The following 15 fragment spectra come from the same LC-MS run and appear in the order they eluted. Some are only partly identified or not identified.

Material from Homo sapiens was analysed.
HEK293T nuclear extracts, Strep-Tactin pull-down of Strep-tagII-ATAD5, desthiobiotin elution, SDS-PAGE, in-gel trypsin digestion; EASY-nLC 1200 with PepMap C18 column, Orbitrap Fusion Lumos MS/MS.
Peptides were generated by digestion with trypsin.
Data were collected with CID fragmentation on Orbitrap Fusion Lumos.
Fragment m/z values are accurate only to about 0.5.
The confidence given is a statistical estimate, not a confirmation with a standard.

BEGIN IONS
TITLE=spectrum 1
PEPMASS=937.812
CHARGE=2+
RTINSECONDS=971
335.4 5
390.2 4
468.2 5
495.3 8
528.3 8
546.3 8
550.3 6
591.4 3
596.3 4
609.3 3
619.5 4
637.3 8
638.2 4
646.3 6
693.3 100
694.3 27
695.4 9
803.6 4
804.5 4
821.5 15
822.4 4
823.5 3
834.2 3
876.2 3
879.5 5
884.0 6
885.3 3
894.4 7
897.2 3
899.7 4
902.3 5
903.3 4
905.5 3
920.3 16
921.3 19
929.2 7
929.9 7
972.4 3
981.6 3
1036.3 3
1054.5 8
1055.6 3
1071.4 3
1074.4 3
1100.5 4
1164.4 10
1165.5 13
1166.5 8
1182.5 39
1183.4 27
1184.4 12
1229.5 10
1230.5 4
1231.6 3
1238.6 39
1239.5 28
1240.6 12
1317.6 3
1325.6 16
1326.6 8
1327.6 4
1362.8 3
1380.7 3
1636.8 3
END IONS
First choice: THC(+47.98)C(+57.02)SPC(+57.02)C(+57.02)QPTC(+57.02)C(+57.02)R - fairly high
Share of listed intensity explained: 64%
Backbone bonds with an ion: 8 of 13
Order not shown by the fragments: T1-C3, P6-C7, C12-R14
Peak labels: 693.3 [y5], 1182.5 [b9], 1238.6 [y9], 1239.5 [y9 M+1], 694.3 [y5 M+1], 1183.4 [b9 M+1], 1325.6 [y10], 821.5 [y6], 1165.5 [b9-NH3], 1164.4 [b9-H2O], 1054.5 [b8], 637.3 [b5], 1326.6 [y10 M+1], 495.3 [y3], 1166.5 [b9-NH3 M+1], 894.4 [b7], 550.3 [b4], 822.4 [y6 M+1], 390.2 [b3], 638.2 [b5 M+1], 596.3 [y4], 981.6 [y7], 1380.7 [b11], 609.3 [a5], 1055.6 [b8 M+1]

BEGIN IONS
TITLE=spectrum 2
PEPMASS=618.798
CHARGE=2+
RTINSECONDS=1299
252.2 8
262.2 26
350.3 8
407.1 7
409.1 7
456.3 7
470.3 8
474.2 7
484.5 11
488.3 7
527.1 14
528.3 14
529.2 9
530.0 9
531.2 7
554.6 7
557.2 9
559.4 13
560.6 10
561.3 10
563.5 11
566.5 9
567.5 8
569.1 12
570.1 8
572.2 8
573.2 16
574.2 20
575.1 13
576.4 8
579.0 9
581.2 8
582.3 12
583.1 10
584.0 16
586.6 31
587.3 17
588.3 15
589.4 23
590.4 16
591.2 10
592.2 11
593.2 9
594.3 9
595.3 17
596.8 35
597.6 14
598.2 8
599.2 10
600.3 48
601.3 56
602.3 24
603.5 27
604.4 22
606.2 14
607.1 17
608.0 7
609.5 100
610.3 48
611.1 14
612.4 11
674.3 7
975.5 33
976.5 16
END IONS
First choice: IRWC(+47.98)RPDSR - fairly high
Share of listed intensity explained: 26%
Backbone bonds with an ion: 4 of 8
Protein's organism: Homo sapiens
Order not shown by the fragments: I1-R2, W3-C4, P6-D7, S8-R9
Peak labels: 609.5 [precursor-H2O^2+], 975.5 [b7], 262.2 [y2], 589.4 [b4-H2O], 607.1 [b4], 976.5 [b7 M+1], 612.4 [y5-H2O], 484.5 [y7^2+], 252.2 [b2-H2O], 488.3 [b7^2+], 474.2 [y4], 608.0 [b4 M+1]

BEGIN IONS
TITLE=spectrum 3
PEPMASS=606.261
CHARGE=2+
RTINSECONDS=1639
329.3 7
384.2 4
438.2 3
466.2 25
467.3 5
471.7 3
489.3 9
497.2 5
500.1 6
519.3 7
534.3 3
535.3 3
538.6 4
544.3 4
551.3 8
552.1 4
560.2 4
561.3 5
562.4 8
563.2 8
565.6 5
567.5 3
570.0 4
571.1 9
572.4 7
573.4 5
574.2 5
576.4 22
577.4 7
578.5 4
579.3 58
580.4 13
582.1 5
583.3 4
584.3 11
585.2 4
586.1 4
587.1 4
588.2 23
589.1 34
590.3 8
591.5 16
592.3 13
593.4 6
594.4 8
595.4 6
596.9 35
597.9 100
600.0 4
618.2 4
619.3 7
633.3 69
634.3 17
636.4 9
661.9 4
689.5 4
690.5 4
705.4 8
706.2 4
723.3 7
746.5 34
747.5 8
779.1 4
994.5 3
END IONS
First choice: SLC(+47.98)NLGSC(+57.02)GPR - medium
Peak labels: 633.3 [y6], 579.3 [b5], 596.9 [precursor-H2O^2+], 746.5 [y7], 466.2 [b4], 576.4 [y5], 634.3 [y6 M+1], 580.4 [b5 M+1], 636.4 [b6], 489.3 [y4], 705.4 [b7-H2O], 562.4 [b5-NH3], 747.5 [y7 M+1], 329.3 [y3], 619.3 [b6-NH3], 577.4 [y5 M+1], 723.3 [b7], 467.3 [b4 M+1], 561.3 [b5-H2O], 706.2 [b7-H2O M+1], 994.5 [y9-NH3], 438.2 [a4]

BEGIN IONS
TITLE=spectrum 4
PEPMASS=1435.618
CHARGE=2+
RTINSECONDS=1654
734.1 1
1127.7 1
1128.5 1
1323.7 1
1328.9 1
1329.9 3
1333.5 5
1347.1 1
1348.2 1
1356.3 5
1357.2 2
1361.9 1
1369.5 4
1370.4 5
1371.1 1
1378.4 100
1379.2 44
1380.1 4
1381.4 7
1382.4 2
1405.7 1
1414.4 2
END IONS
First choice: DPC(+57.02)C(+57.02)C(+57.02)RPVTC(+47.98)QTTVC(+57.02)RPVTC(+57.02)VPR - very low
Peak labels: 1378.4 [y22^2+], 1329.9 [y21^2+]

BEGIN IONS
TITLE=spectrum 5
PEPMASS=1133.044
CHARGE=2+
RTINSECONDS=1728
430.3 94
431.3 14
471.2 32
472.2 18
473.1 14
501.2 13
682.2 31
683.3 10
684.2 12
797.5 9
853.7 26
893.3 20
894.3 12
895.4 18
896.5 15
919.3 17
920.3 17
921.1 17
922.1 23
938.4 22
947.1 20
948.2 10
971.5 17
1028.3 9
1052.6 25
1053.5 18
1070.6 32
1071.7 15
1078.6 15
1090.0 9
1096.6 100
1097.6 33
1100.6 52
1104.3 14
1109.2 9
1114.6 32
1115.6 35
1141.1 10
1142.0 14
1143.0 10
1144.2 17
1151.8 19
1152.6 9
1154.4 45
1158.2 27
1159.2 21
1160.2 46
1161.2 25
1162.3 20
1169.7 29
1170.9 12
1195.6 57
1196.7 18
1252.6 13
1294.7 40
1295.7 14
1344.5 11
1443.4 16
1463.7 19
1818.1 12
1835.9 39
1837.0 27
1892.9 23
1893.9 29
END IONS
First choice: VSSVPSNSNVVVGTTNAC(+47.98)APSAR - very low
Peak labels: 1096.6 [y11], 430.3 [y4], 1195.6 [y12], 1294.7 [y13], 1835.9 [b19], 1097.6 [y11 M+1], 1070.6 [b11], 1893.9 [y19 M+1], 1169.7 [b12], 1837.0 [b19 M+1], 1052.6 [b11-H2O], 1892.9 [y19], 938.4 [y9], 947.1 [y19^2+], 1151.8 [b12-H2O], 1196.7 [y12 M+1], 1053.5 [b11-H2O M+1], 971.5 [b10], 1078.6 [y11-H2O], 1071.7 [b11 M+1], 431.3 [y4 M+1], 1295.7 [y13 M+1], 1170.9 [b12 M+1]

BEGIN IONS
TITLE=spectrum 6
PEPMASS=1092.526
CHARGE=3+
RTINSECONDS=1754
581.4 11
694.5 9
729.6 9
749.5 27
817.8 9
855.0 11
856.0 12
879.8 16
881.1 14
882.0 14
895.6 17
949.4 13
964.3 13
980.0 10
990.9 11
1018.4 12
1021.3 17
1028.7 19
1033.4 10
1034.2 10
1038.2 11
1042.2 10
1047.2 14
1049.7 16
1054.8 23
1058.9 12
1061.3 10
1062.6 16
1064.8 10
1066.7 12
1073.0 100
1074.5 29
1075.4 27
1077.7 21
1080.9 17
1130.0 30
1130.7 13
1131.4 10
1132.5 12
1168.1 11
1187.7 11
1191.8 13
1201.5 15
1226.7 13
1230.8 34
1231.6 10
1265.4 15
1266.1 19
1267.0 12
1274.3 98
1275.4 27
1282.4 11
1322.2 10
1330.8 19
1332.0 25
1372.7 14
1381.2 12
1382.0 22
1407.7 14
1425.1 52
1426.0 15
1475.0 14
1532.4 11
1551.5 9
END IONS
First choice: ITNVSTISSNN(+0.98)GC(+57.02)HPGGLTVNNC(+57.02)QPAGHVLR - low; alternatively ITNVSTISSNNGC(+57.02)HPGGLTVNNC(+57.02)Q(+0.98)PAGHVLR - very low
Localization is not certain.
Peak labels under the best match: 1073.0 [y20^2+], 1274.3 [y24^2+], 1425.1 [y27^2+], 1230.8 [y23^2+], 1130.0 [y21^2+], 749.5 [y7], 1330.8 [y25^2+], 895.6 [y17^2+], 964.3 [y18^2+], 1381.2 [y26^2+], 1132.5 [b11], 581.4 [y5], 729.6 [b7], 1551.5 [b30^2+]

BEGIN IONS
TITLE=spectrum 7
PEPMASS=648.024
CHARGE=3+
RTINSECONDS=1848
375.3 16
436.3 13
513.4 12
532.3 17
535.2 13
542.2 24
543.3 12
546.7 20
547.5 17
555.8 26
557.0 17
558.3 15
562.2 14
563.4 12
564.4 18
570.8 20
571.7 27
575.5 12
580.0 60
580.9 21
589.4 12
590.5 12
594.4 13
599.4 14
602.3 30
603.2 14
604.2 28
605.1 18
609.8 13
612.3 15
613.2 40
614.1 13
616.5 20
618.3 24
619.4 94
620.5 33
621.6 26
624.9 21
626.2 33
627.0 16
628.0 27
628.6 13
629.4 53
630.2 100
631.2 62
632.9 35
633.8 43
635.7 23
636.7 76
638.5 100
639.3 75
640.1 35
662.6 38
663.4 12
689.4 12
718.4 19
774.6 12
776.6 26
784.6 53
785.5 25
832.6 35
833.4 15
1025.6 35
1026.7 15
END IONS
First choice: VTHLLGYPTQNVSR(+0.98)SLR - fairly high
Share of listed intensity explained: 24%
Backbone bonds with an ion: 7 of 16
Order not shown by the fragments: V1-L5, G6-Y7, P8-Q10, S15-R17
Peak labels: 619.4 [y5], 580.0 [y10^2+], 784.6 [b7 or b14^2+], 613.2 [b11^2+], 662.6 [b12^2+], 832.6 [y7], 620.5 [y5 M+1], 718.4 [y6], 564.4 [b5], 532.3 [y4], 375.3 [y3], 833.4 [y7 M+1]

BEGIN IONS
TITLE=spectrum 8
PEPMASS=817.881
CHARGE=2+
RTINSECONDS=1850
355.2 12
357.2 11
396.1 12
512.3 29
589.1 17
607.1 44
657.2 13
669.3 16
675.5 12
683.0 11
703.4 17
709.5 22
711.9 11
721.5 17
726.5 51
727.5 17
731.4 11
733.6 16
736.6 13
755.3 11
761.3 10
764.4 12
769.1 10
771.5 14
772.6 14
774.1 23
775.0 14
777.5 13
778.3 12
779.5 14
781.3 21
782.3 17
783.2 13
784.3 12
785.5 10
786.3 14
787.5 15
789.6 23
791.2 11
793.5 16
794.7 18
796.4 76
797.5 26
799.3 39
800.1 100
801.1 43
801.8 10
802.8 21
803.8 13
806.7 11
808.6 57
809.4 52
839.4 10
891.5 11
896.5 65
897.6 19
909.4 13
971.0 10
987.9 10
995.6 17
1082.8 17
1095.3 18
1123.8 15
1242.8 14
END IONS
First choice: SFSAC(+57.02)SVGLGR(+0.98)SSYR - fairly high
Share of listed intensity explained: 31%
Backbone bonds with an ion: 7 of 14
Protein's organism: Homo sapiens
Order not shown by the fragments: S1-A4, C5-S6, S12-R15
Peak labels: 796.4 [b8], 896.5 [y8], 808.6 [precursor-H2O^2+], 726.5 [y6], 512.3 [y4], 797.5 [b8 M+1], 897.6 [y8 M+1], 727.5 [y6 M+1], 995.6 [y9], 669.3 [y5], 1242.8 [y11], 891.5 [b9-H2O], 839.4 [y7]

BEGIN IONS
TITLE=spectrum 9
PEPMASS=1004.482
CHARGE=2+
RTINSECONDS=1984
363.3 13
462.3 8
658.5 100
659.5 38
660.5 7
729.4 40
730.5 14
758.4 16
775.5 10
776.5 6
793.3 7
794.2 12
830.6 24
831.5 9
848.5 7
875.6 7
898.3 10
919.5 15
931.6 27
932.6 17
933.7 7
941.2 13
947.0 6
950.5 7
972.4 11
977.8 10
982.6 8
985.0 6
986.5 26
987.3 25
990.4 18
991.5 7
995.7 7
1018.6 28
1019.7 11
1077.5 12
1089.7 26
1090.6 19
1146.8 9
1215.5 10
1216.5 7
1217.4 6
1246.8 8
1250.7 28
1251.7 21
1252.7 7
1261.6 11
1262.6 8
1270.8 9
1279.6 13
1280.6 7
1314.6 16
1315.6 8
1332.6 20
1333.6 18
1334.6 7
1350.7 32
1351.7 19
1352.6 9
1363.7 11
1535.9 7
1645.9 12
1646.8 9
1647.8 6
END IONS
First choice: unassigned

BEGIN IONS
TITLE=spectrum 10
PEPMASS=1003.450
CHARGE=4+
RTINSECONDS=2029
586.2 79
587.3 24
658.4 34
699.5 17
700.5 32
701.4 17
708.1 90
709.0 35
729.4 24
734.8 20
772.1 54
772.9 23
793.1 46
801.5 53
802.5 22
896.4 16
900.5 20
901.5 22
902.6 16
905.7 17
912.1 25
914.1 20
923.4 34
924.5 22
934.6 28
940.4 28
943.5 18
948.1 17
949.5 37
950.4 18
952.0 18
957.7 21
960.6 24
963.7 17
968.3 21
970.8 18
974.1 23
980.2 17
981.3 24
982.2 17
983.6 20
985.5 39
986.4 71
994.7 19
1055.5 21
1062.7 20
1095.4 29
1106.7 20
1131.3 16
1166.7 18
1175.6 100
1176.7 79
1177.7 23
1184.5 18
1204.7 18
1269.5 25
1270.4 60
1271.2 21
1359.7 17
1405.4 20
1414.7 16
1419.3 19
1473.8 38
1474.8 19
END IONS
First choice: SLLESEDC(+57.02)KLPSNPC(+57.02)ATTNAC(+47.98)EKPIGSC(+57.02)VTNPC(+57.02)GPR - very low
Peak labels: 1175.6 [b10], 708.1 [y13^2+], 1176.7 [b10 M+1], 586.2 [y5], 772.1 [y14^2+], 801.5 [y7], 1473.8 [b13], 700.5 [y6], 1095.4 [b20^2+], 912.1 [y16^2+], 1269.5 [y23^2+], 587.3 [y5 M+1], 901.5 [b16^2+], 802.5 [y7 M+1], 900.5 [y8], 914.1 [y25^3+], 1062.7 [b9], 1474.8 [b13 M+1], 952.0 [b17^2+], 1204.7 [y11], 1359.7 [b12], 701.4 [y6 M+1], 1414.7 [y13]

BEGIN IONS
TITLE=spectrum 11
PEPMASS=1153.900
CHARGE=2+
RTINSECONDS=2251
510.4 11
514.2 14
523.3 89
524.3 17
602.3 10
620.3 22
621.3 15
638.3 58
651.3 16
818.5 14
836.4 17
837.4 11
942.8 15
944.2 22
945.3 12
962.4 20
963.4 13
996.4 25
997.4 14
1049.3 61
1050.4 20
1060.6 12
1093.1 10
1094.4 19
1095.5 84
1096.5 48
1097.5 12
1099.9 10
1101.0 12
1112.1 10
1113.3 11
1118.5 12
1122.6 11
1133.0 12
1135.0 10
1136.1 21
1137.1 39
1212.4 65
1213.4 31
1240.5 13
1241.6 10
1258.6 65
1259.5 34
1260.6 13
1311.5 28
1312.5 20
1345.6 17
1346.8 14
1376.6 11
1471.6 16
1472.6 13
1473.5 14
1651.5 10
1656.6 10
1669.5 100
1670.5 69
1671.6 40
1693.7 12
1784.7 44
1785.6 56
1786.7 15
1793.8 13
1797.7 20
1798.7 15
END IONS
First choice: TTC(+57.02)FQPTC(+57.02)VYSC(+47.98)C(+57.02)QPSC(+57.02)C(+57.02) - fairly high
Share of listed intensity explained: 75%
Backbone bonds with an ion: 9 of 17
Protein's organism: Homo sapiens
Order not shown by the fragments: T1-F4, P6-T7, C12-C13, P15-C18
Peak labels: 1669.5 [y13], 523.3 [y4], 1095.5 [b9], 1670.5 [y13 M+1], 1258.6 [b10], 1212.4 [y9], 1049.3 [y8], 638.3 [b5], 1785.6 [b14 M+1], 1096.5 [b9 M+1], 1784.7 [b14], 1259.5 [b10 M+1], 1213.4 [y9 M+1], 1311.5 [y10], 996.4 [b8], 620.3 [b5-H2O], 962.4 [y7], 1797.7 [y14], 1312.5 [y10 M+1], 1050.4 [y8 M+1], 1345.6 [b11], 836.4 [b7], 524.3 [y4 M+1], 651.3 [y5], 1471.6 [y11], 1798.7 [y14 M+1], 997.4 [b8 M+1], 1346.8 [b11 M+1], 818.5 [b7-H2O], 1472.6 [y11 M+1], 1240.5 [b10-H2O], 963.4 [y7 M+1], 510.4 [b4], 837.4 [b7 M+1], 1241.6 [b10-H2O M+1], 1651.5 [y13-H2O], 1656.6 [b13]

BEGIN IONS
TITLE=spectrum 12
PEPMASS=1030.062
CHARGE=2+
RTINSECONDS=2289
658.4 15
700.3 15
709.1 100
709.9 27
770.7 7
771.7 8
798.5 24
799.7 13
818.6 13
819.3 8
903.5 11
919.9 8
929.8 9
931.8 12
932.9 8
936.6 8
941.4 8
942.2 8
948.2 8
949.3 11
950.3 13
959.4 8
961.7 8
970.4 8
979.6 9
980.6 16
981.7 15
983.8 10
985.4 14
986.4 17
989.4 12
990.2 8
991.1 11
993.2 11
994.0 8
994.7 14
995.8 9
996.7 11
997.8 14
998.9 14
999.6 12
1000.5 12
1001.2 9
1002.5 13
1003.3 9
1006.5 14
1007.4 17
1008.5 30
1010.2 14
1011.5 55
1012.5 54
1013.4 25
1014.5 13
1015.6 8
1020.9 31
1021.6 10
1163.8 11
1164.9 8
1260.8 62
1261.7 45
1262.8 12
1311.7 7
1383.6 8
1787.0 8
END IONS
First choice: ISGVGIDRPPYGVFTINPR via the M+1 peak - fairly high
Share of listed intensity explained: 32%
Backbone bonds with an ion: 7 of 18
Protein's organism: Homo sapiens
Order not shown by the fragments: I1-S2, G3-D7, P10-Y11, G12-V13, F14-N17, P18-R19
Peak labels: 709.1 [y12^2+], 1260.8 [y11], 1261.7 [y11 M+1], 1020.9 [precursor-H2O^2+], 798.5 [b8], 799.7 [b8 M+1], 903.5 [y8], 1163.8 [y10], 929.8 [y17^2+], 1787.0 [b17], 1164.9 [y10 M+1], 1311.7 [b13]

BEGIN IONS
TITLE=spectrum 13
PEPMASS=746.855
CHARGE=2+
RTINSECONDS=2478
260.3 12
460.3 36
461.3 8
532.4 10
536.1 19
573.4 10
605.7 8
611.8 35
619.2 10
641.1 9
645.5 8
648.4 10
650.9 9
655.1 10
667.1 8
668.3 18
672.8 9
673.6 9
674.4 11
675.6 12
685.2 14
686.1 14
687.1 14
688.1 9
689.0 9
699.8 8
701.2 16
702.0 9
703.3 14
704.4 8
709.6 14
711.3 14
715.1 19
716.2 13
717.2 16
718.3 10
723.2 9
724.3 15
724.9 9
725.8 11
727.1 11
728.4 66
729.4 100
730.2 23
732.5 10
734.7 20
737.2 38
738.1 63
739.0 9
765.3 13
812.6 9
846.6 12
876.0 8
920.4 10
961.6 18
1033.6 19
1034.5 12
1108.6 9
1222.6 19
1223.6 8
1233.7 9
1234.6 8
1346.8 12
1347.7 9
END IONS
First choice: (+42.01)-DLNM(+15.99)DC(+57.02)IIAEIK - medium
Peak labels: 738.1 [precursor-H2O^2+], 460.3 [y4], 611.8 [y10^2+], 1222.6 [y10], 1033.6 [b8], 961.6 [y8], 846.6 [y7], 260.3 [y2], 1034.5 [b8 M+1], 920.4 [b7], 619.2 [a5], 573.4 [y5], 532.4 [b4], 1233.7 [b10], 1108.6 [y9], 461.3 [y4 M+1], 1223.6 [y10 M+1], 1234.6 [b10 M+1]

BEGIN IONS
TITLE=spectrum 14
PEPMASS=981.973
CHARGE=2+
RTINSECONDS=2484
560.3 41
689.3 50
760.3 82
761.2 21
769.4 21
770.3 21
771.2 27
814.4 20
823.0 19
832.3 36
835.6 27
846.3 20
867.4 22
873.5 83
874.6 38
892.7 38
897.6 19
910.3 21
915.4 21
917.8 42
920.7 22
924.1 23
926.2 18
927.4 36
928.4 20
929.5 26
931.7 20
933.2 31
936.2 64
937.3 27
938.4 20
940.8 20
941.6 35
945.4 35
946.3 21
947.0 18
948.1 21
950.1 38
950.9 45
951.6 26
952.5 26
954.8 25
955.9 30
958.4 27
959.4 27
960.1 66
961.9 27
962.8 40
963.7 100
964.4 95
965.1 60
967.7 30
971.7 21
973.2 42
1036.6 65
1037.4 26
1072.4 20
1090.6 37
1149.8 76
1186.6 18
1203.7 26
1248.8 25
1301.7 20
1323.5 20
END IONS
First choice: IN(+0.98)GDGQEVLYLAEGDNVR - medium; alternatively INGDGQ(+0.98)EVLYLAEGDNVR - very low
Localization is not certain.
Protein's organism: Homo sapiens
Peak labels under the best match: 873.5 [y8], 760.3 [y7], 1149.8 [y10], 1036.6 [y9], 689.3 [y6], 973.2 [precursor-H2O^2+], 560.3 [y5], 874.6 [y8 M+1], 1090.6 [b10], 927.4 [b9], 1203.7 [b11], 1037.4 [y9 M+1], 1248.8 [y11], 761.2 [y7 M+1], 928.4 [b9 M+1], 814.4 [b8], 1186.6 [b11-NH3]

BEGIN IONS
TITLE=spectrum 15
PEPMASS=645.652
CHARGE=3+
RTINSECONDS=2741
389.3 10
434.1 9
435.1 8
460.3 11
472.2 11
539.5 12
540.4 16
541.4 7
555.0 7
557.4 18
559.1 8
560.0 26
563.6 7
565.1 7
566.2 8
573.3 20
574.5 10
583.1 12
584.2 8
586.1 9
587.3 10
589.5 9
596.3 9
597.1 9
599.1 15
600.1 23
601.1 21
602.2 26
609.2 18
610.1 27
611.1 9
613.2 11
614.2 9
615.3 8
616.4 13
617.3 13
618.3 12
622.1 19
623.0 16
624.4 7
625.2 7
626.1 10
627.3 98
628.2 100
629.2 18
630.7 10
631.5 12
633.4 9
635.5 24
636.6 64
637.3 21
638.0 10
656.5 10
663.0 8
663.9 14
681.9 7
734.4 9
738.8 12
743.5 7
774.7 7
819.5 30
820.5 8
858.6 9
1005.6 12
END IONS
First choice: M(+15.99)DN(+0.98)SRELDVDGIIAEIK - very low; alternatively M(+15.99)DNSR(+0.98)ELDVDGIIAEIK - very low
Localization is not certain.
Peak labels under the best match: 573.3 [y5], 539.5 [b9^2+], 460.3 [y4], 389.3 [y3], 858.6 [y8], 625.2 [b11^2+], 681.9 [b12^2+], 743.5 [y7]